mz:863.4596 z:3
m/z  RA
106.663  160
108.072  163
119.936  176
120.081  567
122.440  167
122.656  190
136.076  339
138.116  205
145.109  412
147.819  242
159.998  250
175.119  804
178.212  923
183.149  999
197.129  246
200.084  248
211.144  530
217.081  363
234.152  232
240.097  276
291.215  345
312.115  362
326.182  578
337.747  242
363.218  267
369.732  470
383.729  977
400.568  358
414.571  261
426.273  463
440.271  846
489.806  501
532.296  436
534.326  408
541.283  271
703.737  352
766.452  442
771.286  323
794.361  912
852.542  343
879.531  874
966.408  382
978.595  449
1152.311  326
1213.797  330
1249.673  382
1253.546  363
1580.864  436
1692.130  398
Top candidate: (+144.10)-K(+144.10)YWLVPIFSSLGDGC(+57.02)SFPAR (0.90)
Molecular formula: C116[13C]6H182N28[15N]2O30S
Monoisotopic mass: 2587.3501 Da
Precursor mass error: +2.7 ppm
Matched intensity: 41%
Bond coverage: 7 of 19
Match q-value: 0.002
Protein match: Palmitoyltransferase ZDHHC20 (Zdhhc20, Q5Y5T1)
Position in protein: 291-310
Measured neutral mass: 2587.357 Da
Residues the ladder does not order: K1-W3, P6-F8, S9-L11, G12-D13, G14-A19
Interpreted peaks:
175.119  y1
794.361  y7
966.408  y9
1253.546  y12
766.452  b3
383.729  b3^2
879.531  b4
440.271  b4^2
978.595  b5
489.806  b5^2
326.182  y3-NH3
120.081  immonium F
136.076  immonium Y
145.109  cleaved tag

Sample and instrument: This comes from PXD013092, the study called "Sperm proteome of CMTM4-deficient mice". Sample organism: Mus musculus. Experimental condition: material: sperm; itraq mix: Cmtm4 knockout and wild type. Peptides were produced with trypsin as the protease. MS instrument: Q Exactive.